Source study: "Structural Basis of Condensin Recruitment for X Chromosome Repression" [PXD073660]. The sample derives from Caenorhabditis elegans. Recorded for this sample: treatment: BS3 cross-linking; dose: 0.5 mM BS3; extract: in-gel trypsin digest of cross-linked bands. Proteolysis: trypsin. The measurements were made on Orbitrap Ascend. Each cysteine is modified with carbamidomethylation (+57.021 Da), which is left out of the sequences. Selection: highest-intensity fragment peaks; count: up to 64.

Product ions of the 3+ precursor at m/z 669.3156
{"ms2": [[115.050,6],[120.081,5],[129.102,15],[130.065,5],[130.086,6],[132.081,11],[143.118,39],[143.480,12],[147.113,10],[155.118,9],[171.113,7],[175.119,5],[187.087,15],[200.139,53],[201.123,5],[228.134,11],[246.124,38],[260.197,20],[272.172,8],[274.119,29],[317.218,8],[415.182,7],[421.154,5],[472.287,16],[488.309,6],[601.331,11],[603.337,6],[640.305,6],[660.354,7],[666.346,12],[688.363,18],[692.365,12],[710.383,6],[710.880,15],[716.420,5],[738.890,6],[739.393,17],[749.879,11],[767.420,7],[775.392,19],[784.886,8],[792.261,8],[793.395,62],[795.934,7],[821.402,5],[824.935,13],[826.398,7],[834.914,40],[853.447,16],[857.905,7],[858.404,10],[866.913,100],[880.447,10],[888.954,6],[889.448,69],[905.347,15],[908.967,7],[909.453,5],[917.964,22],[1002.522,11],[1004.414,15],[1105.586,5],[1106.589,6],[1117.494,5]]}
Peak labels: 175.119 = y1, 272.172 = y2, 472.287 = y4, 601.331 = y5, 688.363 = y6, 775.392 = y7, 1002.522 = y9, 749.879 = y13^2, 793.395 = y14^2, 866.913 = y15^2, 640.305 = y16^3, 274.119 = b2, 421.154 = b3, 792.261 = b6, 905.347 = b7, 1004.414 = b8, 1117.494 = b9, 228.134 = y4-NH3^2, 784.886 = y14-NH3^2, 834.914 = y15-CH4SO^2, 857.905 = y15-H2O^2, 858.404 = y15-NH3^2, 246.124 = a2, 201.123 = int(SL), 120.081 = Imm-F
Leading candidate: SWM[Oxidation]SDFIVLNSSESLPR, carrying a sodium ion in place of a proton (+21.982 Da) at an undetermined site
Confidence: 0.90
Protein: Condensin complex subunit dpy-26 (dpy-26, G5EGE9)
Residues: 1175-1191
Precursor neutral mass: 2004.925 Da